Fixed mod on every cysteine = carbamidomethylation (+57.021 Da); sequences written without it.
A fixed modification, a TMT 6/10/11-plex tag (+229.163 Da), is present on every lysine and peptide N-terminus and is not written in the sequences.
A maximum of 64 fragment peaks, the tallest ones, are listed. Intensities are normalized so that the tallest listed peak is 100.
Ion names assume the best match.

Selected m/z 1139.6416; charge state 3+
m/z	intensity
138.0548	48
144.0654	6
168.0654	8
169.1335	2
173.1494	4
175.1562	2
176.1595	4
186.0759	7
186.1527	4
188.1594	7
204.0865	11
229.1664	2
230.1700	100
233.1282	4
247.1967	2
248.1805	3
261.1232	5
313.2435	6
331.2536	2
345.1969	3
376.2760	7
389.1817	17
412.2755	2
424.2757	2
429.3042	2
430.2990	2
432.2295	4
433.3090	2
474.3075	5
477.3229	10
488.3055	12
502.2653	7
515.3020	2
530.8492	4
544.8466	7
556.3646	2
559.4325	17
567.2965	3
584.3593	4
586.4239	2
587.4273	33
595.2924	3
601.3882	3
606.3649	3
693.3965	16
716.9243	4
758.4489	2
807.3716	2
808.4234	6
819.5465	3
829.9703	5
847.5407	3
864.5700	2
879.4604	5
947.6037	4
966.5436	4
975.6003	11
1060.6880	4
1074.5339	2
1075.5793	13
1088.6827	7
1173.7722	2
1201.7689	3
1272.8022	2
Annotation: 230.1700 is tag ion; 376.2760 is y1; 389.1817 is int. PYQ; 424.2757 is b3(2+); 477.3229 is y2; 488.3055 is b4(2+); 502.2653 is int. PYQL; 544.8466 is b5(2+); 559.4325 is a1; 584.3593 is int. PEK; 587.4273 is b1; 601.3882 is b6(2+); 606.3649 is y3; 693.3965 is y4; 716.9243 is y9(2+); 758.4489 is b9(2+); 808.4234 is y5; 819.5465 is a3; 829.9703 is y11(2+); 847.5407 is b3; 879.4604 is y6; 947.6037 is a4; 975.6003 is b4; 1060.6880 is a5; 1075.5793 is y8; 1088.6827 is b5; 1173.7722 is a6; 1201.7689 is b6; 1272.8022 is b7
Rank 1: KPYQLIAQDNEPEKPVADSETK
Assignment confidence: 0.99
Modified residues: only the fixed ones
Chemical formula: C141[13C]16H254N32[15N]4O47
Calculated monoisotopic mass: 3415.9010 Da
Intensity explained: 64%
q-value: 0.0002
Protein match: Excitatory amino acid transporter 1 (Slc1a3, P24942)
Position in protein: 521-542
Measured neutral mass: 3415.903 Da

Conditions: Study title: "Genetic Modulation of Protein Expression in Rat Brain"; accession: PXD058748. Sample organism: Rattus norvegicus. Sample details: material: whole brain. Proteolysis was carried out with trypsin. Recorded with HCD fragmentation (instrument: Orbitrap Fusion).